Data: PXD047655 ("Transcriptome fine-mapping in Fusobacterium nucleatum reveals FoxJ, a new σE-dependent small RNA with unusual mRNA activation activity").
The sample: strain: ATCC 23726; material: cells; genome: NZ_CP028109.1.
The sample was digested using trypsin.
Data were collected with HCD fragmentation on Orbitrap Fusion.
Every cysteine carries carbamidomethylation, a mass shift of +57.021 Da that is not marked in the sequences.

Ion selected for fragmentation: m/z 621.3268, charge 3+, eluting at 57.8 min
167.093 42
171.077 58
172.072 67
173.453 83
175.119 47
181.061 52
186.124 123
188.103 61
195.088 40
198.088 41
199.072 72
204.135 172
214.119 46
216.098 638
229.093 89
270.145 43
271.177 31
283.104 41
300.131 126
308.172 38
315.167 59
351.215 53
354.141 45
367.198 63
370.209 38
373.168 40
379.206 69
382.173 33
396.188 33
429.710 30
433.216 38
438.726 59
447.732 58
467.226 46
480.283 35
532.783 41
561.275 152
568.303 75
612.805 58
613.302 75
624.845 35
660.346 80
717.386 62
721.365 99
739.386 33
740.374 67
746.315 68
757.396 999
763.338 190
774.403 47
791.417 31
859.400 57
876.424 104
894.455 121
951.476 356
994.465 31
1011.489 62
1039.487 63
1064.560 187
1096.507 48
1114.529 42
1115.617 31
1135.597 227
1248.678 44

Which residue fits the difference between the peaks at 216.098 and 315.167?
The difference is 99.069, which corresponds to valine (V), residue mass 99.068.

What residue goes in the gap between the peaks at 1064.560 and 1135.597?
It works out to 71.037, which fits alanine (A) (residue mass 71.037).

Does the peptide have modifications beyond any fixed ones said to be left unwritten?
No, none.

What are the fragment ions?
mz,ion
167.09,internal GH-CO
172.07,internal NG
175.12,y1
186.12,internal NV-CO
188.10,a2
195.09,internal GH
198.09,b2-H2O
199.07,b2-NH3
214.12,internal NV
216.10,b2
229.09,internal NGG
300.13,internal NGGA
308.17,internal LGH
315.17,b3
379.21,internal ALGH
433.22,y4
438.73,y9-H2O^2+
447.73,y9^2+
532.78,y11^2+
561.28,y6
568.30,y12^2+
624.85,y13^2+
660.35,y7
717.39,y16^2+
739.39,y8-H2O
740.37,y8-NH3
757.40,y8
774.40,y17^2+
894.46,y9
951.48,y10
1064.56,y11
1135.60,y12
1248.68,y13

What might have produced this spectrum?
TNVNGGAIALGHPVGASGNR
Confidence: 0.99
Probably mixed in: QSERFDLYGK (2+), giving y2 204.14, y3 367.20, y4 480.28, b6 763.34, b7 876.42, b8 1039.49, b9 1096.51